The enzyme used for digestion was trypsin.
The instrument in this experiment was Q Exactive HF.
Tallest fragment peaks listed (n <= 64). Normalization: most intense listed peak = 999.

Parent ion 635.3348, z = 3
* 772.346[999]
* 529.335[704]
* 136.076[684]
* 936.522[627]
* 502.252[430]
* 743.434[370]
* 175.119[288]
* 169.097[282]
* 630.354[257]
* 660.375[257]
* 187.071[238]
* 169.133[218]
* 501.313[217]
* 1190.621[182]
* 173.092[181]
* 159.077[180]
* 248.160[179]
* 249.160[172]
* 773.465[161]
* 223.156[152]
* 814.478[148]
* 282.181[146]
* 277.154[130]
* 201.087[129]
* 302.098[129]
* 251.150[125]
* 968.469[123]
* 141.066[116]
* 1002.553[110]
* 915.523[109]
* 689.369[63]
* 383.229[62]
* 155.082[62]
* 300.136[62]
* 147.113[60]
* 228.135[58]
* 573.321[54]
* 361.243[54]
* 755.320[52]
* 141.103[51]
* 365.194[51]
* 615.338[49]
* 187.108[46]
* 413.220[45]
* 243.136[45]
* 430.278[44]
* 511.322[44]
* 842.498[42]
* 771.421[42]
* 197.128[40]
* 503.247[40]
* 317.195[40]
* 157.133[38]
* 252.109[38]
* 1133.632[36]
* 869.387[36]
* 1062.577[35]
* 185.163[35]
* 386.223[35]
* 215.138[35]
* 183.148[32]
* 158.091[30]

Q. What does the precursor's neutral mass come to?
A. Subtract 1.00728 from the m/z and multiply the result by 3: 1902.983 Da.

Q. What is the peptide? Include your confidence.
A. GEDVKENPVYLMPAITK (0.99)

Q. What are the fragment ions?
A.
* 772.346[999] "b_7"
* 529.335[704] "y_5"
* 136.076[684] "imm. Y"
* 936.522[627] "y_8"
* 502.252[430] "none"
* 743.434[370] "none"
* 175.119[288] "none"
* 169.097[282] "int PA"
* 630.354[257] "none"
* 660.375[257] "y_6"
* 187.071[238] "b_2"
* 169.133[218] "int PV-CO"
* 501.313[217] "none"
* 1190.621[182] "none"
* 173.092[181] "none"
* 159.077[180] "a_2"
* 248.160[179] "y_2"
* 249.160[172] "int YL-CO"
* 773.465[161] "y_7"
* 223.156[152] "none"
* 814.478[148] "none"
* 282.181[146] "int PAI"
* 277.154[130] "int YL"
* 201.087[129] "none"
* 302.098[129] "b_3"
* 251.150[125] "none"
* 968.469[123] "b_9"
* 141.066[116] "none"
* 1002.553[110] "none"
* 915.523[109] "none"
* 689.369[63] "none"
* 383.229[62] "int PAIT"
* 155.082[62] "none"
* 300.136[62] "int MPA"
* 147.113[60] "y_1"
* 228.135[58] "none"
* 573.321[54] "none"
* 361.243[54] "y_3"
* 755.320[52] "b_7-NH3"
* 141.103[51] "int PA-CO"
* 365.194[51] "none"
* 615.338[49] "y_11-NH3++"
* 187.108[46] "none"
* 413.220[45] "int LMPA"
* 243.136[45] "none"
* 430.278[44] "none"
* 511.322[44] "y_5-H2O"
* 842.498[42] "none"
* 771.421[42] "none"
* 197.128[40] "int PV"
* 503.247[40] "none"
* 317.195[40] "none"
* 157.133[38] "none"
* 252.109[38] "none"
* 1133.632[36] "none"
* 869.387[36] "none"
* 1062.577[35] "none"
* 185.163[35] "none"
* 386.223[35] "none"
* 215.138[35] "int IT"
* 183.148[32] "none"
* 158.091[30] "none"
Looks chimeric with: HIGGHIVGMSTALEAIAAR, 3+, precursor 635.34. Ions: y_1 at 175.119; b_2 at 251.150; y_3 at 317.195; b_4 at 365.194; y_4 at 430.278; y_5 at 501.313; b_5 at 502.252; y_6 at 630.354; b_8 at 771.421; y_8 at 814.478; y_9 at 915.523; y_10 at 1002.553; y_12 at 1190.621